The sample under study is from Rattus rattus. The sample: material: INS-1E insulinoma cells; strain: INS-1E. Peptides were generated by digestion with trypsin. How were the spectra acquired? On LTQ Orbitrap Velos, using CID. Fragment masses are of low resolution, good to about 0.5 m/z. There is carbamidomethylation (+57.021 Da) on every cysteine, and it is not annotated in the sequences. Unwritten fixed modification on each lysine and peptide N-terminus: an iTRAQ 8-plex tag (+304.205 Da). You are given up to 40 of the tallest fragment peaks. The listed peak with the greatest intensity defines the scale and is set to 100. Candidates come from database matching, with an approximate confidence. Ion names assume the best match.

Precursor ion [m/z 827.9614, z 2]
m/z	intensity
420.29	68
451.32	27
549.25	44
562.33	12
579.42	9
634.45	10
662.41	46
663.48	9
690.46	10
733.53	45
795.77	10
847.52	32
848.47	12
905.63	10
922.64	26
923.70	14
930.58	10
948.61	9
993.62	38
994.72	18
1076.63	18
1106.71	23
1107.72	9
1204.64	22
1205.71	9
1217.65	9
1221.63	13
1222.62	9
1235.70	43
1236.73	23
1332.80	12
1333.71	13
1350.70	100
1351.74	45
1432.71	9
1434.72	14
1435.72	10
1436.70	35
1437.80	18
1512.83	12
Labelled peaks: y_1 +K (451.32), y_2 +Q (579.42), y_5 +NTQ (922.64), y_6 +A (993.62), y_7 +L (1106.71), y_8 +E (1235.70), b_1 +D (420.29), b_2 +E (549.25), b_3 +L (662.41), b_4 +A (733.53), b_5 +N (847.52), b_6 +T (948.61), b_7 +Q (1076.63), b_8 +Q (1204.64), y_2-NH3 (562.33), y_3-NH3 (690.46), y_5-NH3 (905.63), y_8-H2O (1217.65), b_6-H2O (930.58), a_3 (634.45), b_3 13C (663.48), b_5 13C (848.47), y_5 13C (923.70), y_6 13C (994.72), y_7 13C (1107.72), b_8 13C (1205.71), y_8 13C (1236.73)
First choice: DELANTQQK (0.99)
Formula: C56[13C]14H119N19[15N]2O24
Monoisotopic mass: 1653.9147 Da
Precursor mass error: -3.9 ppm
Observed mass: 1653.908 Da